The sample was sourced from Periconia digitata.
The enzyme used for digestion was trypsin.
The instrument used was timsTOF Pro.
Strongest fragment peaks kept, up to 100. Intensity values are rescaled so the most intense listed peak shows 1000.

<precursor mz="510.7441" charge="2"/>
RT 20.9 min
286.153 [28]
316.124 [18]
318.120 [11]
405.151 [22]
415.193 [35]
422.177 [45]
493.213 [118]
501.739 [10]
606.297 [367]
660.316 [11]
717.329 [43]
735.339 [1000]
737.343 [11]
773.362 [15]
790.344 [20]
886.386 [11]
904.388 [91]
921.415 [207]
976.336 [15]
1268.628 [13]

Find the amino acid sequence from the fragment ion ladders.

Taking the precursor at m/z 510.7441 with its charge of 2+, we get a neutral mass of 1019.474 Da.

For the y series, read from the C-terminus and start from water plus a proton (19.018):
y? 422.177: +403.159 = residues left unassigned
y? 493.213: +71.036 = A
y? 606.297: +113.084 = L/I
y? 735.339: +129.042 = E
y? 921.415: +186.076 = W
MH+ - last y ion: 99.07 = V

b fragments, read from the N-terminus, starting with one proton (1.007):
b2 286.153: +285.146 = a gap that fits E + R, or V + W (order open)
b3 415.193: +129.040 = E

Result: VWELA{403.159}, incomplete where a mass is shown. I and L are not distinguished.

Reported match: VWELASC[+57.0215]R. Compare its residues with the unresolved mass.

403.159 = SC[+57.0215]R (calculated 403.164)
Total: 1019.486 Da calculated, 1019.474 Da from the precursor.

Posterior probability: 99%
Fragment assignments:
ion	m/z
b(2)	286.153
int. WE	316.124
y(2)-17	318.120
y(3)-17	405.151
b(3)	415.193
y(3)	422.177
y(4)	493.213
prec-18^2	501.739
y(5)	606.297
y(6)-18	717.329
y(6)	735.339
y(7)-17	904.388
y(7)	921.415